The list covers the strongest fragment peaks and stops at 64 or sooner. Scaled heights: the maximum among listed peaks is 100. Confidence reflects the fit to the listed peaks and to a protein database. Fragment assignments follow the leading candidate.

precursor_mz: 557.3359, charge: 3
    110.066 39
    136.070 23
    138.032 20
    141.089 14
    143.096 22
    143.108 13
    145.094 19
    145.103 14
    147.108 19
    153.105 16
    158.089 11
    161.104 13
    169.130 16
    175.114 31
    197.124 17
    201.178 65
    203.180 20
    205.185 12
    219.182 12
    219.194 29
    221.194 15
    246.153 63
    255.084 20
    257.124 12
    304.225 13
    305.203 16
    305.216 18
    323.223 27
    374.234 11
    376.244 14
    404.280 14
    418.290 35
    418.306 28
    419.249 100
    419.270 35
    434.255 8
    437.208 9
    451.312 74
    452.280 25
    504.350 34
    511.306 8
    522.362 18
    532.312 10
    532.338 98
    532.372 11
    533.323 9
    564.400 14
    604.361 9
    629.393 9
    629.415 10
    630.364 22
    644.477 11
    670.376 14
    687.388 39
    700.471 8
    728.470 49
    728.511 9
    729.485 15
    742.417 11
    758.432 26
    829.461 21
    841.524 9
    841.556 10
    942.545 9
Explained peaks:
mz,ion
246.153,y2 +AR
630.364,y6
687.388,y7 +G
758.432,y8 +A
829.461,y9 +A
942.545,y10 +I
419.249,b1 +(itraq8)-N
532.338,b2 +I
629.393,b3 +P
728.470,b4 +V
841.556,b5 +I
504.350,a2
700.471,a4
305.216,intact tag
Candidate sequences: {"(itraq8)-NIPVIAAGGIVDAR": 0.99}
Modified residues: an iTRAQ 8-plex tag on the N-terminus
Backbone bonds with an ion: 9 of 13
Neutral mass: 1668.986 Da
Residues the ladder does not order: G9-D12, A13-R14

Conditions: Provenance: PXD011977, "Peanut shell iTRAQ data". The specimen is from Arachis hypogaea. Experimental condition: run type: fraction series; material: shell; extract: high-pH reversed-phase peptide fraction; itraq channels: mixed treatment conditions. Protease: trypsin. Instrument = TripleTOF 5600.